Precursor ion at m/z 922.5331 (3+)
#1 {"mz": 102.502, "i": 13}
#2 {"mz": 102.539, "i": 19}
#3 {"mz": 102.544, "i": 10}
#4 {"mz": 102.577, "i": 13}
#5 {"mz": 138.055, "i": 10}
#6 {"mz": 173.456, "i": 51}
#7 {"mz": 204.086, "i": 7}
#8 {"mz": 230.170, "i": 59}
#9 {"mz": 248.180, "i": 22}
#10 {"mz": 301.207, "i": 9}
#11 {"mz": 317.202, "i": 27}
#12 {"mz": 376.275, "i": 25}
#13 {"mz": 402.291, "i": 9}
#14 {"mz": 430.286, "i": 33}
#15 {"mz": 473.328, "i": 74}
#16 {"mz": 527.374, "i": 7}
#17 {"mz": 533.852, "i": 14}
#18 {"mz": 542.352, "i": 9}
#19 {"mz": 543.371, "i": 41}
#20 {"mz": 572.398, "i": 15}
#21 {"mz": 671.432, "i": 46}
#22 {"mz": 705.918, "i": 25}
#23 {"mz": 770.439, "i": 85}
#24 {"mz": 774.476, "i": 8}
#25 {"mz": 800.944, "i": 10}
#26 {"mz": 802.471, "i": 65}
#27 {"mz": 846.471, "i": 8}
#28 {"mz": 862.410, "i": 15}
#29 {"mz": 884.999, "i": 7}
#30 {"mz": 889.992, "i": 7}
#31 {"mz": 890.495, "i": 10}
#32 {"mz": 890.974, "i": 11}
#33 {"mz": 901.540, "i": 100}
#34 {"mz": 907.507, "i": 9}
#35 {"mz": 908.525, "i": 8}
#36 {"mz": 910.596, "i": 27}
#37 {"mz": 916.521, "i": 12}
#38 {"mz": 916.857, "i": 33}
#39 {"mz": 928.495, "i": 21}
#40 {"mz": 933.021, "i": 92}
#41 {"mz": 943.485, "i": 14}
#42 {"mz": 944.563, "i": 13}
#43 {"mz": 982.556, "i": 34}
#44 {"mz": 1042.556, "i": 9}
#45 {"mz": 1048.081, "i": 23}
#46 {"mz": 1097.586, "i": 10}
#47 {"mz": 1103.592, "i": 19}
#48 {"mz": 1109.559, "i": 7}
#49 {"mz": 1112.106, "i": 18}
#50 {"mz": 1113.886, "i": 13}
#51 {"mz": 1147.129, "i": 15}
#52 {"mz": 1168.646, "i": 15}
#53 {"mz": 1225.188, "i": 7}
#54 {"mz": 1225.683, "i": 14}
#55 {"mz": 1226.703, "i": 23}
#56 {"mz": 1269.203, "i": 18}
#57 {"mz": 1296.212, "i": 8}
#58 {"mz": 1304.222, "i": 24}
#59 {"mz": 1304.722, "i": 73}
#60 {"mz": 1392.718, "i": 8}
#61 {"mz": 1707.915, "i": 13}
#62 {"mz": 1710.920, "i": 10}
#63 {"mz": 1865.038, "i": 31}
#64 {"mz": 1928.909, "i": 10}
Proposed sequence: [TMT6plex]-SLLQMVPLDEGASERPLQVPK[TMT6plex], probability 90%
Mods: a TMT 6/10/11-plex tag on the N-terminus and a TMT 6/10/11-plex tag on K21
Formula: C117[13C]8H211N29[15N]2O36S
Calculated monoisotopic mass: 2764.5563 Da
Explained intensity: 68%
Bond coverage: 13 of 20
Protein: Inositol polyphosphate 5-phosphatase OCRL (OCRL, Q01968)
Protein positions: 716-736
Taxon: Homo sapiens
Observed mass: 2764.577 Da
Stretches of unproven order: P7-D9, G11-E14, P16-Q18
Assigned peaks: 230.170 (cleaved tag), 317.202 (b1), 376.275 (y1), 402.291 (a2), 430.286 (b2), 473.328 (y2), 533.852 (y7++), 543.371 (b3), 572.398 (y3), 671.432 (b4), 705.918 (y11++), 770.439 (y12++), 774.476 (a5), 802.471 (b5), 901.540 (b6), 910.596 (y6), 916.521 (parent-H2O+++), 916.857 (parent-NH3+++), 928.495 (b15++), 933.021 (y15++), 982.556 (y16++), 1048.081 (y17++), 1097.586 (b18++), 1103.592 (y18-NH3++), 1112.106 (y18++), 1147.129 (b19++), 1168.646 (y19++), 1225.188 (y20++), 1225.683 (y20++ 13C), 1226.703 (b9), 1865.038 (y15)

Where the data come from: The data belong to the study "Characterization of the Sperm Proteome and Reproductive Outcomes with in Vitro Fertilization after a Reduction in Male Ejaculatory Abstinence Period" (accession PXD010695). Sample: Homo sapiens. Conditions of this sample: material: sperm from semen; clinical group: normal. Proteins were cut into peptides with trypsin. Precursors were fragmented using HCD; instrument: Orbitrap Fusion.